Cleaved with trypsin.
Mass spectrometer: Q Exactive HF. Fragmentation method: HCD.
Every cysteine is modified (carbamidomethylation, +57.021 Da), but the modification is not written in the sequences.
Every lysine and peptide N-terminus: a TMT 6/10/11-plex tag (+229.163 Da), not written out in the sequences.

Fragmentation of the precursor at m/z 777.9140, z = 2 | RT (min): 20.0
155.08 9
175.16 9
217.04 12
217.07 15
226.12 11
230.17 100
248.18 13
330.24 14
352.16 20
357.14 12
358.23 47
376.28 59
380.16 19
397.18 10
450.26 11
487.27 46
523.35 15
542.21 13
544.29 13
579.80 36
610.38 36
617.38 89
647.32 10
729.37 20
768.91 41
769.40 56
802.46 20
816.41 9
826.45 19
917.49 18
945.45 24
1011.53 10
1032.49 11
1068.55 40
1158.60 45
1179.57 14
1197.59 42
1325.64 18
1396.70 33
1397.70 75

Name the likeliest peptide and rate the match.
QEGGQSESFK 0.99

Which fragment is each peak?
ion	m/z
whole tag	230.17
a1	330.24
b1	358.23
y1	376.28
b2	487.27
y2	523.35
b3	544.29
y3	610.38
b5	729.37
p-H2O++	768.91
p-NH3++	769.40
b6	816.41
y5	826.45
b7	945.45
y7	1011.53
b8	1032.49
y8	1068.55
y9	1197.59

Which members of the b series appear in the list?
b1, b2, b3, b5, b6, b7 and b8.